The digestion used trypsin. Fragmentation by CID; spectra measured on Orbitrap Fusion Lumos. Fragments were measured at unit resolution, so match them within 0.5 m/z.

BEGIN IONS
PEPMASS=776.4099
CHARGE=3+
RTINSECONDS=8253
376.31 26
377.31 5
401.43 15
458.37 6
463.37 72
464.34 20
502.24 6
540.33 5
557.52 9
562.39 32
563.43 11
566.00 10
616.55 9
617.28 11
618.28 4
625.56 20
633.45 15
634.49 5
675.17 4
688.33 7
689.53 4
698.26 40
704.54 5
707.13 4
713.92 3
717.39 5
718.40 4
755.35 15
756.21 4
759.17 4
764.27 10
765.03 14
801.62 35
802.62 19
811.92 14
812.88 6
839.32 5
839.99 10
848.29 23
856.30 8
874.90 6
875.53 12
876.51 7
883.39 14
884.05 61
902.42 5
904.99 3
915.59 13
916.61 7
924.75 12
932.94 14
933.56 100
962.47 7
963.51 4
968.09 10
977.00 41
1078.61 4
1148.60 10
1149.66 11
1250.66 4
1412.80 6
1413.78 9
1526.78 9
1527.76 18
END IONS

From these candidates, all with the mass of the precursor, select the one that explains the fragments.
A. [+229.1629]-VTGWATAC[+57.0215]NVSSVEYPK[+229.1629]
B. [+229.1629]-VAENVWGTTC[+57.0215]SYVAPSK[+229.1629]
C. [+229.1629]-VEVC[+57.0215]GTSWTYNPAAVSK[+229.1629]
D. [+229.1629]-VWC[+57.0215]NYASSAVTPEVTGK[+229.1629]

Best fit: C
b and y ions with a match: 3 for A, 2 for B, 17 for C and 5 for D.

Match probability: 0.99
Peaks accounted for: y1 at 376.31; y1 M+1 at 377.31; y6^2 at 401.43; y2 at 463.37; y2 M+1 at 464.34; b3 at 557.52; y3 at 562.39; y3 M+1 at 563.43; b8-H2O^2 at 566.00; b9^2 at 625.56; y4 at 633.45; y4 M+1 at 634.49; b10-H2O^2 at 698.26; y5 at 704.54; b10^2 at 707.13; b4 at 717.39; b11-H2O^2 or b11-NH3^2 at 755.35; b11^2 at 764.27; y6 at 801.62; y6 M+1 at 802.62; b13^2 at 848.29; b6 at 875.53; b6 M+1 at 876.51; b14^2 at 883.39; y7 at 915.59; y7 M+1 at 916.61; b15^2 at 932.94; b7 at 962.47; b7 M+1 at 963.51; y8 at 1078.61; b8 at 1148.60; b10 at 1412.80; b11 at 1526.78